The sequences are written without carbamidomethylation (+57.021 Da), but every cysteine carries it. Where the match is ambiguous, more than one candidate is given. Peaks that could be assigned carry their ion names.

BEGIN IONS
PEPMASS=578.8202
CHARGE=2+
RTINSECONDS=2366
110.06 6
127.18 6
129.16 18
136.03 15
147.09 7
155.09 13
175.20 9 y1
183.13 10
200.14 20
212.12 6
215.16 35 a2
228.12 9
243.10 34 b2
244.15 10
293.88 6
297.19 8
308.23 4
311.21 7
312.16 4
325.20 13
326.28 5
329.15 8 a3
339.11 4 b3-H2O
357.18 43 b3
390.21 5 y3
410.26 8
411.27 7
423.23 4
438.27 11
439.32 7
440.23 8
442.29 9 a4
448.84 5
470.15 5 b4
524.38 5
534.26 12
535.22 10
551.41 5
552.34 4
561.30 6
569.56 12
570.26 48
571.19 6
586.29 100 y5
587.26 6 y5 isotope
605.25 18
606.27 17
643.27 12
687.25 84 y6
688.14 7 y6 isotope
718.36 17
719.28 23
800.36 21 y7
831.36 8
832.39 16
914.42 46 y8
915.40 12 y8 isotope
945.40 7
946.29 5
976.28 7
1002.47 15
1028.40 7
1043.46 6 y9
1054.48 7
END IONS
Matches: {"LENITPVQSR": 0.99}
Chemical formula: C49H85N15O17 | Share of listed intensity explained: 47% | Stretches of unproven order: P6-V7, Q8-S9

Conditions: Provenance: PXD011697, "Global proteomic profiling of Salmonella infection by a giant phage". Source organism: Salmonella phage SPN3US. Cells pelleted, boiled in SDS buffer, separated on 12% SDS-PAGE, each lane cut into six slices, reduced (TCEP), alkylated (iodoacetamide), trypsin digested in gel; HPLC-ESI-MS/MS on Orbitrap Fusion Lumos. The sample: material: cells; medium: M9CA medium with glucose. Digested with trypsin. Which instrument? Orbitrap Fusion Lumos. Fragments were measured at unit resolution, so match them within 0.5 m/z.